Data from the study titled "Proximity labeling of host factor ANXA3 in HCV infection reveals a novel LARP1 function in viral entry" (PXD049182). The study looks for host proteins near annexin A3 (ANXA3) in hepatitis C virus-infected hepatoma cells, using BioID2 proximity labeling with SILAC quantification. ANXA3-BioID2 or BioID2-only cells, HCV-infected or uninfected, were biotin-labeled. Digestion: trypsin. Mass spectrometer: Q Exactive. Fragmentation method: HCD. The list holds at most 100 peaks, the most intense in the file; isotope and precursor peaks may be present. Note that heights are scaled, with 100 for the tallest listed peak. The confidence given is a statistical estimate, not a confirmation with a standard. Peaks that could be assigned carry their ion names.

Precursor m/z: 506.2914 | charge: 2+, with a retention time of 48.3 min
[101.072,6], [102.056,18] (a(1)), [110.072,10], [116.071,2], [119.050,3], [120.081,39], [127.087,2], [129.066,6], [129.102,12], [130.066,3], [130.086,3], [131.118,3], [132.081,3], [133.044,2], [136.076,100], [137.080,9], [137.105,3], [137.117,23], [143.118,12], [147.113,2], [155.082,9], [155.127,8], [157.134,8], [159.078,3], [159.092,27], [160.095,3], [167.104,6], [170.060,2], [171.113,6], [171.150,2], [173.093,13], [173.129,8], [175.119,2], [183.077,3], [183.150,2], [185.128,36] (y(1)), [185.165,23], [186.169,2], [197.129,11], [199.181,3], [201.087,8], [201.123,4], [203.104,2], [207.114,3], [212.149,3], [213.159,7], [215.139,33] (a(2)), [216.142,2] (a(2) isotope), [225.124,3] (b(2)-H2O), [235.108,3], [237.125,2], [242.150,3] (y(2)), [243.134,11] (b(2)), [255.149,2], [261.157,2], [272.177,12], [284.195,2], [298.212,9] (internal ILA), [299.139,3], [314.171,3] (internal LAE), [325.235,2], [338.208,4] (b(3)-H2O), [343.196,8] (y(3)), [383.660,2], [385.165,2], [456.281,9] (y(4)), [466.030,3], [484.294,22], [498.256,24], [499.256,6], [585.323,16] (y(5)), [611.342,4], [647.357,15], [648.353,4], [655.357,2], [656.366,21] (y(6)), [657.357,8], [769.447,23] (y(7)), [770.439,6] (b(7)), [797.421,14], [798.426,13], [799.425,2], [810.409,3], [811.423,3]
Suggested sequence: EILAELTGR(+10) (0.99)
Modifications: a heavy SILAC label on R9; Calculated monoisotopic mass: 1010.5636 Da; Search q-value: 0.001; Neutral mass: 1010.568 Da; Order taken from the database: E1-I2